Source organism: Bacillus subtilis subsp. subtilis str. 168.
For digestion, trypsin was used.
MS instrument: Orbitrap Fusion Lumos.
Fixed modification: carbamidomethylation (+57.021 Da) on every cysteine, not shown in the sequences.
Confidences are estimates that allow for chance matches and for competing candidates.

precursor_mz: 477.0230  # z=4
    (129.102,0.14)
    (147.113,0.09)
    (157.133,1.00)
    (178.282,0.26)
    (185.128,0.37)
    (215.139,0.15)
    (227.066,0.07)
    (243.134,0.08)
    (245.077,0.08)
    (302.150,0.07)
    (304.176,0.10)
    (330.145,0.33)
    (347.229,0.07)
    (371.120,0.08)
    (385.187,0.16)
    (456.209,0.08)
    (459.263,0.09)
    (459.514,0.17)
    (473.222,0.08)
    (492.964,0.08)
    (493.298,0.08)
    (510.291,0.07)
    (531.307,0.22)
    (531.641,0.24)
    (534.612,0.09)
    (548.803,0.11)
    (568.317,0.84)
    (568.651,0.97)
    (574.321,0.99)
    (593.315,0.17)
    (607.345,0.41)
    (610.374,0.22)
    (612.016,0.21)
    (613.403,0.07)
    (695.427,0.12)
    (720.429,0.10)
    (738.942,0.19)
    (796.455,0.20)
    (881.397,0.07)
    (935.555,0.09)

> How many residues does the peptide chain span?
18 amino acid residues.

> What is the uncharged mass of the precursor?
1904.063 Da, i.e. (m/z − 1.00728) × 4.

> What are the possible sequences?
ALEDSGIGKVSKLPYSIK (99%)

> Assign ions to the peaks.
129.10 y1-H2O, 147.11 y1, 157.13 a2, 185.13 b2, 215.14 internal-LE-CO, 227.07 internal-ED-H2O, 243.13 internal-LE, 245.08 internal-ED, 304.18 y5^2+, 347.23 y3, 459.26 y17^4+, 459.51 y17^4+ isotope, 492.96 y14^3+, 493.30 y14^3+ isotope, 510.29 y4, 531.31 y15^3+, 531.64 y15^3+ isotope, 574.32 y16^3+, 607.35 y5, 610.37 y11^2+, 612.02 y17^3+, 695.43 y13^2+, 720.43 y6, 738.94 y14^2+, 796.46 y15^2+, 935.56 y8